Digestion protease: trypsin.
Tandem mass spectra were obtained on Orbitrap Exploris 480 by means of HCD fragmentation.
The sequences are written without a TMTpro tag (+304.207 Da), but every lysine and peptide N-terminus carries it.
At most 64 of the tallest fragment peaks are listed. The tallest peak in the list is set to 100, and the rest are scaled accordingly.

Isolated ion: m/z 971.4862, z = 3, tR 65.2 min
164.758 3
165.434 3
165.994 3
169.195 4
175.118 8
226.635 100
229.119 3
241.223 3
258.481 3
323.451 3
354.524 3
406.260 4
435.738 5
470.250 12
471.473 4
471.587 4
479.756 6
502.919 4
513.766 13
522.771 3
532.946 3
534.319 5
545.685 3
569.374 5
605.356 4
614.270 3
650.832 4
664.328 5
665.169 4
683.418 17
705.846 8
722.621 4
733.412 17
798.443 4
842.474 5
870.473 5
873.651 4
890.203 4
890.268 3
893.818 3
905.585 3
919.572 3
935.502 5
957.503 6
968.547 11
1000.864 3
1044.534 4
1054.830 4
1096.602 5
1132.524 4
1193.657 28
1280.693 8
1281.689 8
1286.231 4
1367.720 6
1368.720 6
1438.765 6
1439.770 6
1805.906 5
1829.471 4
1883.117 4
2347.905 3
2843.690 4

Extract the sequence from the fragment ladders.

The precursor at m/z 971.4862 with charge 3+ has a neutral mass of 2911.437 Da.

y series, read from the C-terminus, beginning at water plus a proton (19.018):
y1 175.118: +156.100 = R
y? 569.374: +394.256 = unidentified residues
y? 683.418: +114.044 = N
y? 798.443: +115.025 = D
y? 968.547: +170.104 = maybe A + V, or G + L/I; order not shown
y? 1096.602: +128.055 = Q
y? 1193.657: +97.055 = P
y? 1280.693: +87.036 = S
y? 1367.720: +87.027 = S
y? 1438.765: +71.045 = A
Gap from the last y ion to MH+: 1473.68 = unidentified residues

Start at 1.007 (a proton) and follow the b series from the N-terminus:
b1 406.260: +405.253 = T with the terminal +304.21
b2 534.319: +128.059 = Q
b3 605.356: +71.037 = A
b4 733.412: +128.056 = Q
b5 870.473: +137.061 = H
b6 957.503: +87.030 = S
b7 1044.534: +87.031 = S

b 1044.534 plus y 1438.765 differs from the neutral mass plus two protons by 430.15 = unidentified residues

Sequence with mass gaps: TQAQHSS[430.15]ASSPQ[170.104]DN[394.256]R.

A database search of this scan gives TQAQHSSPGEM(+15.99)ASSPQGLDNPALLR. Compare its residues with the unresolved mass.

430.15 = PGEM(+15.99) (calculated 430.152)
170.104 = GL (calculated 170.106)
394.256 = PALL (calculated 394.258)
The peptide's calculated mass is 2911.442 Da.

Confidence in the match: very strong
Marked peaks:
y1 175.118
internal LD 229.119
b1 406.260
b5 2+ 435.738
b6-H2O 2+ 470.250
b7-H2O 2+ 513.766
b7 2+ 522.771
b2 534.319
y5 569.374
b3 605.356
b10 2+ 664.328
y6 683.418
b4 733.412
y7 798.443
a5 842.474
b5 870.473
b6 957.503
y9 968.547
b7 1044.534
y10 1096.602
y11 1193.657
y12 1280.693
y12 iso1 1281.689
y13 1367.720
y13 iso1 1368.720
y14 1438.765
y14 iso1 1439.770